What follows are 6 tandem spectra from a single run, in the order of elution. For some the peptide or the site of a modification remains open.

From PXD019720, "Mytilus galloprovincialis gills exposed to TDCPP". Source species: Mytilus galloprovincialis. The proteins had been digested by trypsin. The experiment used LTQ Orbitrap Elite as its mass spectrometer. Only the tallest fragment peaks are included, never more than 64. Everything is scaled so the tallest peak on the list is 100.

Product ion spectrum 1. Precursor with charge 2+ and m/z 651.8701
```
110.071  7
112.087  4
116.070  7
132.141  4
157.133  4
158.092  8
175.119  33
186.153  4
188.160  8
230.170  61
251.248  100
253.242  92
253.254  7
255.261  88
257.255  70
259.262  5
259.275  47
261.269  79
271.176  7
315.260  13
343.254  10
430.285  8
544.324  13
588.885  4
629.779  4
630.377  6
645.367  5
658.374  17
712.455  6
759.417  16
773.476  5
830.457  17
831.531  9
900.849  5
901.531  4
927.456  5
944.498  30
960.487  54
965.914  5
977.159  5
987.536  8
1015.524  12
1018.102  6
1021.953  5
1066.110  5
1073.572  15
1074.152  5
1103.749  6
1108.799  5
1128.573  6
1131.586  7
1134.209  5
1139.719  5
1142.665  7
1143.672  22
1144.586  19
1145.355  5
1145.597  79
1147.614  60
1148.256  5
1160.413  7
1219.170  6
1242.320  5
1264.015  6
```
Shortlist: {"[TMT6plex]-LSNNTANALR": "very high, 99%"}
Calculated mass: 1301.7255 Da | Observed mass: 1301.726 Da
Fragment ions: y1+ = 175.119 | y6+ = 645.367 | y9+ = 960.487 | b1+ = 343.254 | b2+ = 430.285 | b3+ = 544.324 | b4+ = 658.374 | b5+ = 759.417 | b6+ = 830.457 | b7+ = 944.498 | y1-NH3+ = 158.092 | y2-NH3+ = 271.176 | a1+ = 315.260 | a4+ = 630.377 | immonium R-NH3 = 112.087 | cleaved tag = 230.170

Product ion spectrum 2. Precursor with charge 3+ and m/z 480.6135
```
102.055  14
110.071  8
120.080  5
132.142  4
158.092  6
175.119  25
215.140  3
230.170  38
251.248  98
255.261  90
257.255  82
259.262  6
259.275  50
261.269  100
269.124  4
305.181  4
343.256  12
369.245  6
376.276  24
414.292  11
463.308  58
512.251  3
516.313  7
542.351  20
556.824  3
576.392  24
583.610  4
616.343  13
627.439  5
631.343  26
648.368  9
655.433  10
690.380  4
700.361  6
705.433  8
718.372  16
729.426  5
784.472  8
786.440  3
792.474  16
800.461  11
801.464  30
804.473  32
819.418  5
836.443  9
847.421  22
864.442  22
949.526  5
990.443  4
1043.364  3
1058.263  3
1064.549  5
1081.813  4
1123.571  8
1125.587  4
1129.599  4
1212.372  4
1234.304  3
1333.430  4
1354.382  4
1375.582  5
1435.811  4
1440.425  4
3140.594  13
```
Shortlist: {"[TMT6plex]-RFDSELSK[TMT6plex]": "very high, 99%"}
Calculated mass: 1438.8186 Da | Taxon: Mytilus galloprovincialis | Observed mass: 1438.819 Da
Fragment ions: y1+ = 376.276 | y2+ = 463.308 | y3+ = 576.392 | y4+ = 705.433 | y5+ = 792.474 | b3+ = 648.368 | b5+ = 864.442 | b7+ = 1064.549 | b2-NH3+ = 516.313 | b3-NH3+ = 631.343 | b4-NH3+ = 718.372 | b5-NH3+ = 847.421 | a5+ = 836.443 | immonium E = 102.055 | immonium F = 120.080 | cleaved tag = 230.170

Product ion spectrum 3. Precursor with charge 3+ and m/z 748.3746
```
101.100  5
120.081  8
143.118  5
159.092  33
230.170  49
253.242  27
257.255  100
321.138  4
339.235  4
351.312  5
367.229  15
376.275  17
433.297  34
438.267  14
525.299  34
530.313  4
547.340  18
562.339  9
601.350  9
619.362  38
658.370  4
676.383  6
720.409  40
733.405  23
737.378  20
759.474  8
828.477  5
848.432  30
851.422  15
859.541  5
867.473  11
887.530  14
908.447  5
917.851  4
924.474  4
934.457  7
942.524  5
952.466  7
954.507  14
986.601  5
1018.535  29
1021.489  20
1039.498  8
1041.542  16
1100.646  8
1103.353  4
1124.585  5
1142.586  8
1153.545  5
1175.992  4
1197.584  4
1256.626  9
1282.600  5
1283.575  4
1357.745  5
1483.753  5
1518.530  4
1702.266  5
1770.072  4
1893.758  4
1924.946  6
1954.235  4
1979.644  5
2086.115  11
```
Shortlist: {"[TMT6plex]-HASPDNTSWGIDGENGK[TMT6plex]": "very high, 99%"}
Calculated mass: 2242.1020 Da | Taxon: Mytilus galloprovincialis | Observed mass: 2242.102 Da
Fragment ions: y1+ = 376.275 | y2+ = 433.297 | y3+ = 547.340 | y4+ = 676.383 | y5+ = 733.405 | y6+ = 848.432 | y8+ = 1018.535 | b1+ = 367.229 | b2+ = 438.267 | b3+ = 525.299 | b5+ = 737.378 | b6+ = 851.422 | b7+ = 952.466 | b8+ = 1039.498 | b10+ = 1282.600 | y3-NH3+ = 530.313 | y4-H2O+ = 658.370 | b7-H2O+ = 934.457 | b8-H2O+ = 1021.489 | a1+ = 339.235 | a7+ = 924.474 | immonium W = 159.092 | cleaved tag = 230.170

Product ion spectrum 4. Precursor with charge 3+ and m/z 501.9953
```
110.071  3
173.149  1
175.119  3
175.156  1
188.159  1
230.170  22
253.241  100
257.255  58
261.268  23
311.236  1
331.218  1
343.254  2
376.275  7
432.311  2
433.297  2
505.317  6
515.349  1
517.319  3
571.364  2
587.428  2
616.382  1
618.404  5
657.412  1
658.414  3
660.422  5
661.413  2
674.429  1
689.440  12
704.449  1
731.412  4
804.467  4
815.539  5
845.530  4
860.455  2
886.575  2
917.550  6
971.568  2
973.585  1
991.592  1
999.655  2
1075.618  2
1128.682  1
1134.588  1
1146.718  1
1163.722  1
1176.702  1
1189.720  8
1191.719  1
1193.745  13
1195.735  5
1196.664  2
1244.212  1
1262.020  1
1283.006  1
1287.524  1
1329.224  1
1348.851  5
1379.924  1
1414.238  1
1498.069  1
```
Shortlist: {"[TMT6plex]-K[TMT6plex]IDALEK[TMT6plex]": "high, 90%"}
Calculated mass: 1502.9641 Da | Taxon: Mytilus galloprovincialis | Observed mass: 1502.964 Da
Fragment ions: y1+ = 376.275 | y2+ = 505.317 | y3+ = 618.404 | y4+ = 689.440 | y5+ = 804.467 | y6+ = 917.550 | b1+ = 587.428 | b3+ = 815.539 | b4+ = 886.575 | b5+ = 999.655 | cleaved tag = 230.170

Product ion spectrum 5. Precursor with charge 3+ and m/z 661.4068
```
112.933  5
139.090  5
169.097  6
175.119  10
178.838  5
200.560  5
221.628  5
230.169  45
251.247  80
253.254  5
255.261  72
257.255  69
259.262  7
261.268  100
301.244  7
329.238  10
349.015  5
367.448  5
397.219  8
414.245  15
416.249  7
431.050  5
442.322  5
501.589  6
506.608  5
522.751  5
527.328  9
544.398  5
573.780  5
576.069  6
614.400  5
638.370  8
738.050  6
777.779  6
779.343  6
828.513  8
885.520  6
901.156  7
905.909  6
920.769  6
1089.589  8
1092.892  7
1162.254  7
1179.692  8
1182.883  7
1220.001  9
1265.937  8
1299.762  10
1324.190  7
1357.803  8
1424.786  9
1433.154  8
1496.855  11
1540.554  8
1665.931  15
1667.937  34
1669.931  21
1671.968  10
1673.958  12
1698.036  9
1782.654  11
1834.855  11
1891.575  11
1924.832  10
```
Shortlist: {"[TMT6plex]-VLEGK[TMT6plex]EEVLLPAAR": "high, 90%"}
Calculated mass: 1981.1978 Da | Taxon: Mytilus galloprovincialis | Observed mass: 1981.199 Da
Fragment ions: y1+ = 175.119 | y4+ = 414.245 | y5+ = 527.328 | b1+ = 329.238 | b2+ = 442.322 | y4-NH3+ = 397.219 | a1+ = 301.244 | cleaved tag = 230.169

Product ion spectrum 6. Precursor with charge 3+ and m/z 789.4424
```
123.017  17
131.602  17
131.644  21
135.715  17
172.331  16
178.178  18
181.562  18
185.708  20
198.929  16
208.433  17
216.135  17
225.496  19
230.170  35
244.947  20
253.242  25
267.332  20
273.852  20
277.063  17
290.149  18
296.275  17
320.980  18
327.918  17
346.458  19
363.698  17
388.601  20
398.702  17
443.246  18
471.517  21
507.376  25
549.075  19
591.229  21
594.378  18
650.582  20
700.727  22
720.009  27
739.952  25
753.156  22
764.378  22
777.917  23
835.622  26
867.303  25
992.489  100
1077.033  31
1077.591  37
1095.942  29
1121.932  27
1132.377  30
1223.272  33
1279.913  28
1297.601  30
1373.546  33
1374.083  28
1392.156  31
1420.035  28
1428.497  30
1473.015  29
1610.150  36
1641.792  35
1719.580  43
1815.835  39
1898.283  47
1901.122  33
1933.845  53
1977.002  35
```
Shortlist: {"[TMT6plex]-EQYGGIDVLVNNAGIAFK[TMT6plex]": "low, 60%", "none of these": "low, 40%"}
Observed mass: 2365.305 Da
Fragment ions: y3+ = 594.378 | b5+ = 764.378 | b7+ = 992.489 | cleaved tag = 230.170